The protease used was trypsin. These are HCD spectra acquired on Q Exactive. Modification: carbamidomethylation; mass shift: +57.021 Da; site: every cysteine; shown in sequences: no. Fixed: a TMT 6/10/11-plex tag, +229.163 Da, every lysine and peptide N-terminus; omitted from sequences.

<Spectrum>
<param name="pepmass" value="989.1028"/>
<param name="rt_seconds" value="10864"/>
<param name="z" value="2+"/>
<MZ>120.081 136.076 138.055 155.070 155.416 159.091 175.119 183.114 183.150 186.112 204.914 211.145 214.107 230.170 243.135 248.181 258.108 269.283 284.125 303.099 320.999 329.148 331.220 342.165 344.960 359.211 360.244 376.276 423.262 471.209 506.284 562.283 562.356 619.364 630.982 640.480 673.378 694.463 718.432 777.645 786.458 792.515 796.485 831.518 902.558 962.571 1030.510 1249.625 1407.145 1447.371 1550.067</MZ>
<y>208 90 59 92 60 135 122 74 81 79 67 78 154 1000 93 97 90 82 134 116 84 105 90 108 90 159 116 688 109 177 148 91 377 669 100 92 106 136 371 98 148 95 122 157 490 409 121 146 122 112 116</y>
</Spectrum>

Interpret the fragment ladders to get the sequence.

Precursor neutral mass is 1976.191 Da (m/z 989.1028, charge state 2+).

y ladder from the C-terminus, baseline water + proton = 19.018:
y1 376.276: +357.258 = K(+229.16)
y2 562.356: +186.080 = W
y(n) 962.571: +400.215 = a stretch that the mass alone does not identify
MH+ exceeds the last y ion by 1014.63, corresponding to a stretch that the mass alone does not identify

For the b series, read from the N-terminus and start from a proton (1.007):
b1 359.211: +358.204 = E with the terminal +229.16
b2 506.284: +147.073 = F
b3 619.364: +113.080 = L/I
b4 718.432: +99.068 = V
b5 831.518: +113.086 = L/I
b6 902.558: +71.040 = A

Across the two ladders, b 902.558 to the complement of y 962.571: 113.08 = L/I

Together the steps give EFLVLAL[400.215]WK, with each open stretch written as its mass. L is written for L/I.

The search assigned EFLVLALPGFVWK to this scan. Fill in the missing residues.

400.215: PGFV, 400.211 by calculation
Its calculated mass is 1976.190 Da, and the precursor gives 1976.191.

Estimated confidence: 99%
Explained peaks: 120.081 imm(F) | 159.091 imm(W) | 183.150 LP-CO internal | 211.145 LP internal | 230.170 intact tag | 331.220 a(1) | 359.211 b(1) | 376.276 y(1) | 506.284 b(2) | 562.356 y(2) | 619.364 b(3) | 718.432 b(4) | 831.518 b(5) | 902.558 b(6) | 962.571 y(6)